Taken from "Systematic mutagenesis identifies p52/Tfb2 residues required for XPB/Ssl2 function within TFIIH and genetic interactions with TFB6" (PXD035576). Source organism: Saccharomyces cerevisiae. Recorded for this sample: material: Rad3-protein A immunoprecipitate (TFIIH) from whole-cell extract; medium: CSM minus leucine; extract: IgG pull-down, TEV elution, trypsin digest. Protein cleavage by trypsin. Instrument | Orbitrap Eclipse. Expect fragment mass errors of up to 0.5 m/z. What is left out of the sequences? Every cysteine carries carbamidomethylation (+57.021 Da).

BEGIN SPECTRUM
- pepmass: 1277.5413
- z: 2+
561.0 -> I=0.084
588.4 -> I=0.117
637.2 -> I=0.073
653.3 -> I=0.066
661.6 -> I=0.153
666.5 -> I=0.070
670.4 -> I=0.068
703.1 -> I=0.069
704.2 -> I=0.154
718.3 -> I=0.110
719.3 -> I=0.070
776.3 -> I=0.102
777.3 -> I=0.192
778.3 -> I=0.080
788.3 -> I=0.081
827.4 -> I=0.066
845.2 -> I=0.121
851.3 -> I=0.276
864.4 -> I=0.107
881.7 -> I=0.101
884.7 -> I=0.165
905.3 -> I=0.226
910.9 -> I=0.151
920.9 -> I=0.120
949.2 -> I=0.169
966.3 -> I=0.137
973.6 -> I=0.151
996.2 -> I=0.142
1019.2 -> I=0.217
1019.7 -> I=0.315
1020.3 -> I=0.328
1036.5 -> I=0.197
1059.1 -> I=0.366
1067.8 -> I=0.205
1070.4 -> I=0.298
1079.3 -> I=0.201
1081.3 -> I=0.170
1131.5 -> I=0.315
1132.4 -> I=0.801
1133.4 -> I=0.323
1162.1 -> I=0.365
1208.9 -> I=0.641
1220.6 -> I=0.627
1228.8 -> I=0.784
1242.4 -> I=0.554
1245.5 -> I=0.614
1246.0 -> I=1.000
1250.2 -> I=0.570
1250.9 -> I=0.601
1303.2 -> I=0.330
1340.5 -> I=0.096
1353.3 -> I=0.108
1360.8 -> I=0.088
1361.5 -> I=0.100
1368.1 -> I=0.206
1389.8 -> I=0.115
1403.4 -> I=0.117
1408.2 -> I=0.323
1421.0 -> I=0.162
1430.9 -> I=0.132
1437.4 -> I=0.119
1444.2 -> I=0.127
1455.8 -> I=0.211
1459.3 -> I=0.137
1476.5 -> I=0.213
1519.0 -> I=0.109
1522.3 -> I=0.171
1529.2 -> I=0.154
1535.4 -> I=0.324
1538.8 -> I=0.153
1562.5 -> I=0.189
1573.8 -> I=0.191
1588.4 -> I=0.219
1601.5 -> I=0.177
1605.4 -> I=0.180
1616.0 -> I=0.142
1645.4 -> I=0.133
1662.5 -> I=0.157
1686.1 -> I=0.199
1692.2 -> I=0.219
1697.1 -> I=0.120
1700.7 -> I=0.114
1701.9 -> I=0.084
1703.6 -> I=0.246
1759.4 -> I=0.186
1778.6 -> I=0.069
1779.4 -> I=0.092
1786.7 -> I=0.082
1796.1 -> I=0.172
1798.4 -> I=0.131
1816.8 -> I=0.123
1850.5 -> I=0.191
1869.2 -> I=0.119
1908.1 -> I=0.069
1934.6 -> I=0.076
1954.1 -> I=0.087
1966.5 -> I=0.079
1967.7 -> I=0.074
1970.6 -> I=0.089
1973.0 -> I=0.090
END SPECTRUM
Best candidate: DPNDFDFDIDDLINEDELDER (prob. 0.98)
Modifications: none | Chemical formula: C108H156N26O46 | Error: +0.5 ppm | Matched intensity: 20% | Cleavages seen: 9 of 20 | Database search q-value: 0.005 | Protein match: ER export of PMA1 protein 1 (EXP1, Q07541) | Protein positions: 107-127 | Neutral mass: 2553.068 Da
Explained peaks: {"a5": 561.0, "b6": 704.2, "y6": 776.3, "b7": 851.3, "y7": 905.3, "b8-NH3": 949.2, "b8": 966.3, "y8": 1019.2, "b9": 1079.3, "y9": 1132.4, "y9 13C": 1133.4, "y10": 1245.5, "b13": 1535.4, "y14": 1703.6, "b15": 1778.6, "b15 13C": 1779.4}